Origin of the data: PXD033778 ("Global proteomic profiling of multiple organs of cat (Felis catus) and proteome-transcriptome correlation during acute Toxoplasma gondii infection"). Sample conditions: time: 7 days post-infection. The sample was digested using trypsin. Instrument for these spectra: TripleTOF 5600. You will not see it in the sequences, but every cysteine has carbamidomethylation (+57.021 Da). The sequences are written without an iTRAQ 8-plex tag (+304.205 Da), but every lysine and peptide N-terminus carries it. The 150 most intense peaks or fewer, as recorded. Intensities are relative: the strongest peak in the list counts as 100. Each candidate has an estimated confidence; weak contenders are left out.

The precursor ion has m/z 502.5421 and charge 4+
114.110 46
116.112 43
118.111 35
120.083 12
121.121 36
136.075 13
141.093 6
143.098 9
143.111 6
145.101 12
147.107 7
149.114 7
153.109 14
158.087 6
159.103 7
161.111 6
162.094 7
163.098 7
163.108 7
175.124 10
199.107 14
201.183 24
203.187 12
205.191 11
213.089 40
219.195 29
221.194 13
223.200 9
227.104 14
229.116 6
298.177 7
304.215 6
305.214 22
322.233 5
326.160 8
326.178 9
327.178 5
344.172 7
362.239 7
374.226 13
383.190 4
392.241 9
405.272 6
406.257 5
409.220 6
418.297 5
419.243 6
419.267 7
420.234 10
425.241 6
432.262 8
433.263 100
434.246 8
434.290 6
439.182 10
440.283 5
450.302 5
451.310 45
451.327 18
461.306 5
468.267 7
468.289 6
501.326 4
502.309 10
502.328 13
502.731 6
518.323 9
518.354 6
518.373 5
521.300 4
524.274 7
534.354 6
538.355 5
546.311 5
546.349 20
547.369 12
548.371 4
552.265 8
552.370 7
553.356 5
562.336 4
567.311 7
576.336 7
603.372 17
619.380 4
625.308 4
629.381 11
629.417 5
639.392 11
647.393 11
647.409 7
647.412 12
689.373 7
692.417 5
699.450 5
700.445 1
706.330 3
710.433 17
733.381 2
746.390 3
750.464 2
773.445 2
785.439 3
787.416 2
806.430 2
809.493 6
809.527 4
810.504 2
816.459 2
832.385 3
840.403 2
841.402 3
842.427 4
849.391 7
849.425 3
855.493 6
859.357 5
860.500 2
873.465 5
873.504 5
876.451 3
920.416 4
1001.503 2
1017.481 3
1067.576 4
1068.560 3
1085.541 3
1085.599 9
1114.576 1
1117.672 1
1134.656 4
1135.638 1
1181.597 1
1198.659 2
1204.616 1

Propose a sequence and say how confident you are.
{"QLTPEPDIVASTK": "firm"}

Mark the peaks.
m/z 451.310: y1
m/z 552.370: y2
m/z 639.392: y3
m/z 710.433: y4
m/z 809.493: y5
m/z 1134.656: y8
m/z 433.263: b1
m/z 546.349: b2
m/z 647.409: b3
m/z 873.504: b5
m/z 1085.599: b7
m/z 1198.659: b8
m/z 434.290: y1-NH3
m/z 534.354: y2-H2O
m/z 692.417: y4-H2O
m/z 629.381: b3-H2O
m/z 855.493: b5-H2O
m/z 1067.576: b7-H2O
m/z 1068.560: b7-NH3
m/z 405.272: a1
m/z 518.354: a2
m/z 439.182: int. PEPD
m/z 552.265: int. PEPDI
m/z 114.110: reporter ion
m/z 116.112: reporter ion
m/z 118.111: reporter ion
m/z 121.121: reporter ion